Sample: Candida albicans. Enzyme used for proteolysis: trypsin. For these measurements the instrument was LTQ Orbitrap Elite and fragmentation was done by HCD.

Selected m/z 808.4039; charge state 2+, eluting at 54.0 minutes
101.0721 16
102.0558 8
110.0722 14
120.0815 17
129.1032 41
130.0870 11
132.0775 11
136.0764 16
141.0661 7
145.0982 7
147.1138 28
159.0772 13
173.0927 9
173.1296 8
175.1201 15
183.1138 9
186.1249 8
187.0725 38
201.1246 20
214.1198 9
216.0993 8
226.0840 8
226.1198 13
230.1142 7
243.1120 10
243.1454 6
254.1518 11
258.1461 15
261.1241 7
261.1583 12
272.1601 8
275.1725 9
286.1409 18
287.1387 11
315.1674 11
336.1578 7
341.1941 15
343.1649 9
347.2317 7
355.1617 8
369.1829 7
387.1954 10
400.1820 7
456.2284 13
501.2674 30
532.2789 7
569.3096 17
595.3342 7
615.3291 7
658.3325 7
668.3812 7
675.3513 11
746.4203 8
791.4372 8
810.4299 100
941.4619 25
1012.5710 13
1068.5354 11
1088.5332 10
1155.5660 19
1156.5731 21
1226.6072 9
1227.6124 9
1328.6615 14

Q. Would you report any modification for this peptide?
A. No modification to report.

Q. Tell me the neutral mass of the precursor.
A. Computed: 1614.793 Da. Method: (m/z − 1.00728) × 2.

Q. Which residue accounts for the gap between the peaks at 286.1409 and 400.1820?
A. The difference is 114.0411, which corresponds to asparagine (N), residue mass 114.0429.

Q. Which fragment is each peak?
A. y1 +K 147.1138; y2 +Q 275.1725; y4 +PE 501.2674; y8 941.4619; y9 +F 1088.5332; b3 +VDA 286.1409; b4 +N 400.1820; b6 +KF 675.3513; y1-H2O 129.1032; y1-NH3 130.0870; b6-NH3 658.3325; a3 258.1461; int. PEQ 355.1617; imm(Q) 101.0721; imm(E) 102.0558; imm(F) 120.0815

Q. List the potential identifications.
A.
1) VDANKFPDVEPEQK | 99%
Apparently also in the isolation window: GEVTASGDDLVIDGHK/2 at m/z 806.90, with b2 187.0725; y3 341.1941; y5 569.3096; y10 1068.5354; y11 1155.5660; y12 1226.6072